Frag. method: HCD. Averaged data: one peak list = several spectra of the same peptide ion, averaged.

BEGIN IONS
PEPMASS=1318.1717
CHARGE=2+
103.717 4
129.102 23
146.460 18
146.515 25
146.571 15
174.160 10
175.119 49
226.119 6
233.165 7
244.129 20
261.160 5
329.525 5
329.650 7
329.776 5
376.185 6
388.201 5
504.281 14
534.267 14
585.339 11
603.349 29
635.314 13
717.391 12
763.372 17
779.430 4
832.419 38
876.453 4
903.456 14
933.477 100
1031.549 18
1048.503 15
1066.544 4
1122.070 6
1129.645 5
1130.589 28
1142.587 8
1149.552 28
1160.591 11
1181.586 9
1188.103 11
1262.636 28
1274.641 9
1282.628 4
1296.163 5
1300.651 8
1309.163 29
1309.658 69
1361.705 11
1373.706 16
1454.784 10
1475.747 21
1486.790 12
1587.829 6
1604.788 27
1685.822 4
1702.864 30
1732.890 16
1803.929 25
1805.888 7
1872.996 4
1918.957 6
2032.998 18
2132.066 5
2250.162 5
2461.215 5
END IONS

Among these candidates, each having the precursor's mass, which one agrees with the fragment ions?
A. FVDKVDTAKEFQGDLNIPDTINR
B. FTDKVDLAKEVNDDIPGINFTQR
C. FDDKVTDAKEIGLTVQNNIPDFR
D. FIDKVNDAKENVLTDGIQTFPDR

(D)
Matched b and y ions stand at 3 for A, 4 for B, 8 for C and 35 for D.

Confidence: 99%
Assigned peaks:
ion	m/z
y1	175.12
a2	233.17
internal-DK	244.13
b2	261.16
b3	376.19
b4	504.28
y4	534.27
b5-H2O	585.34
b5	603.35
y5	635.31
b6	717.39
y6	763.37
b7	832.42
y7	876.45
b8	903.46
y8	933.48
b9	1031.55
y9	1048.50
y19²⁺	1066.54
y20-NH3²⁺	1122.07
y20²⁺	1130.59
b10-H2O	1142.59
y10	1149.55
b10	1160.59
y21²⁺	1188.10
y11	1262.64
b11	1274.64
prec-H2O²⁺	1309.16
prec-NH3²⁺	1309.66
y12	1361.71
b12	1373.71
y13	1475.75
b13	1486.79
b14	1587.83
y14	1604.79
b15-NH3	1685.82
b15	1702.86
y15	1732.89
y16	1803.93
y17	1918.96
y18	2033.00
y19	2132.07
b22	2461.22